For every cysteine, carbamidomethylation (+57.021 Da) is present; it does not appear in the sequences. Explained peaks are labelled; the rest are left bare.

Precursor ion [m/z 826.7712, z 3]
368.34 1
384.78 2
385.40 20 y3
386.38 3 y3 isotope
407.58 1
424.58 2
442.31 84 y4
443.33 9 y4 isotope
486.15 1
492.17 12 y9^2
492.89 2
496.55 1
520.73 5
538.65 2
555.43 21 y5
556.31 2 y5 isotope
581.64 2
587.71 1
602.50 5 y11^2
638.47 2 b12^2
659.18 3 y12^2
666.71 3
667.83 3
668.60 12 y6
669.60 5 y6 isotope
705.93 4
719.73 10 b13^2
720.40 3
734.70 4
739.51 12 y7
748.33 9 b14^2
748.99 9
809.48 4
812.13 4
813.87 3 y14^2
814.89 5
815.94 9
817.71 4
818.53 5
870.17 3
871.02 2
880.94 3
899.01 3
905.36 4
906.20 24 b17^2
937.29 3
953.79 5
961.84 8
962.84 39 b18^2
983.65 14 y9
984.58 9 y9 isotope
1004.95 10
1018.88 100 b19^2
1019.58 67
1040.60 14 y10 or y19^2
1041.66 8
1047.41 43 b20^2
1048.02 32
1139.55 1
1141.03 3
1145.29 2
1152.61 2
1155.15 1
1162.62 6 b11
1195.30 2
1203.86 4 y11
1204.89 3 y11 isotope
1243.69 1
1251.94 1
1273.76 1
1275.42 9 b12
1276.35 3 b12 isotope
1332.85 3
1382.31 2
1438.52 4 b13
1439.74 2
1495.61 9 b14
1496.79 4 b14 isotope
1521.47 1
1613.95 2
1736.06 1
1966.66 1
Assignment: GLEVGMAHGYFLYGPFALLGPLR
Match probability: 99%
Mods: none
Formula: C119H176N28O28S
Calculated monoisotopic mass: 2477.2930 Da
Error: -0.5 ppm
Share of listed intensity explained: 66%
Bond coverage: 10 of 22
Protein match: Photosystem I reaction center subunit XI (psaL, Q54753)
Neutral mass: 2477.292 Da

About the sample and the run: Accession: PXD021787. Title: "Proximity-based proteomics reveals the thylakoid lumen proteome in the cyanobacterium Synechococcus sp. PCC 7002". Species in the dataset: Synechococcus sp. and Picosynechococcus sp. PCC 7002. Experimental condition: strain: PCC 7002; material: cells; medium: A+ medium, 37 °C, continuous light; treatment: biotin-phenol 2.5 mM 30 min then H2O2 10 mM 1 min (APEX2 labelling); extract: streptavidin enrichment of biotinylated proteins, on-bead trypsin digest. The protease here was trypsin. Instrument = Q Exactive HF-X. The fragment scans are low resolution (about ±0.5 m/z).